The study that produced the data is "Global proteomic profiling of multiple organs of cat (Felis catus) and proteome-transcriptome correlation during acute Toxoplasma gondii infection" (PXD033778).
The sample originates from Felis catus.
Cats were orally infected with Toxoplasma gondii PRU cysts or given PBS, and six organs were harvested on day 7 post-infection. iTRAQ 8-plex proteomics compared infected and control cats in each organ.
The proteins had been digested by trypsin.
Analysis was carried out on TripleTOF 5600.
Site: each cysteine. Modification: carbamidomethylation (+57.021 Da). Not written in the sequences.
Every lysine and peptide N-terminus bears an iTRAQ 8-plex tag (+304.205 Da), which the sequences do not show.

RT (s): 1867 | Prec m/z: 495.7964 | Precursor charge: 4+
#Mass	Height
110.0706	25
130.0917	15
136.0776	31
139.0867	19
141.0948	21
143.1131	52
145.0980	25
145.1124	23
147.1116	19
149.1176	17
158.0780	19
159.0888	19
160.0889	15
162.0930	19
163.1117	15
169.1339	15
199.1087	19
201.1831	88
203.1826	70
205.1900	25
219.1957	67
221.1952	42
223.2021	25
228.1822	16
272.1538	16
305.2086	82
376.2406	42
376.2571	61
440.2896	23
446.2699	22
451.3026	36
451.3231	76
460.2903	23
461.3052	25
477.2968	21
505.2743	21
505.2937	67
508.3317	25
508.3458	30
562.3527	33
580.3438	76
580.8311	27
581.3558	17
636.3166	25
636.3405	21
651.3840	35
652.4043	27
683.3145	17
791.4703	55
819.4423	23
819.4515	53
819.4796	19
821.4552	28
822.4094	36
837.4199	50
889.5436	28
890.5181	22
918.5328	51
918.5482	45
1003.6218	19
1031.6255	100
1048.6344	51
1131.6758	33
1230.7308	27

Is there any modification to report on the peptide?
The answer is no.

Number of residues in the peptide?
Number of residues: 12.

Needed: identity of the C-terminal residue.
The residue is lysine (K).

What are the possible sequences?
1) RTQEVLQAVAEK (confidence 98%)

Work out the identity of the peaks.
451.3231 y(1)
581.3558 y(8)++
461.3052 b(1)
562.3527 b(2)
819.4515 b(4)
918.5328 b(5)
1031.6255 b(6)
580.3438 b(7)++
1230.7308 b(8)
791.4703 a(4)
1003.6218 a(6)